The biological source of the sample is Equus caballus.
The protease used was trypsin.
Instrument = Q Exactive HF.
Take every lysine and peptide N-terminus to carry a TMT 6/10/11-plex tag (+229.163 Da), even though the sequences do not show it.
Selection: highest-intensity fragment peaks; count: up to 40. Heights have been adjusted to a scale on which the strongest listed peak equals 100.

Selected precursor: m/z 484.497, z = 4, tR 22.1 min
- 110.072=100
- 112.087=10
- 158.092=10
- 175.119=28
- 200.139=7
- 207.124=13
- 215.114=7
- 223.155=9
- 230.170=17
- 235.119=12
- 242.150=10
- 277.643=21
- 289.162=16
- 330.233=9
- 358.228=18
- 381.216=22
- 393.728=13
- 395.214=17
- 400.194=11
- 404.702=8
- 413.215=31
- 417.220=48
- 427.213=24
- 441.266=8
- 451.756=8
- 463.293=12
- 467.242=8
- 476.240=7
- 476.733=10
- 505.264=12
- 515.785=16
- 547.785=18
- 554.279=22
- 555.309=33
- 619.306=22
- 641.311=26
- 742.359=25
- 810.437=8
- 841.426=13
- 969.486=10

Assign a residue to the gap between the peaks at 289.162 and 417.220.
A gap of 128.058 fits glutamine (Q), residue mass 128.059.

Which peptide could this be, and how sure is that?
QM[Oxidation]NPHIQVTSHQNR (confidence 99%)

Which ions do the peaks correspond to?
imm. H 110.072, imm. R-NH3 112.087, y1-NH3 158.092, y1 175.119, int PH-CO 207.124, intact tag 230.170, int PH 235.119, int IQ 242.150, y4 2+ 277.643, y2 289.162, a1 330.233, b1 358.228, y3-NH3 400.194, y3 417.220, b5 2+ 427.213, b2-CH4SO 441.266, y8-H2O 2+ 476.240, y8-NH3 2+ 476.733, b2 505.264, b7 2+ 547.785, y4 554.279, b3-CH4SO 555.309, b3 619.306, y5 641.311, y6 742.359, y7 841.426, y8 969.486

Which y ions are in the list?
y1, y2, y3, y4, y5, y6, y7 and y8.

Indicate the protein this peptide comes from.
Ubiquitin-like modifier-activating enzyme 1 (UBA1, A0A9L0SGW6), residues 498 to 511.

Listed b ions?
b1, b2, b3, b5 and b7.

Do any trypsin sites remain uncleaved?
No missed cleavages.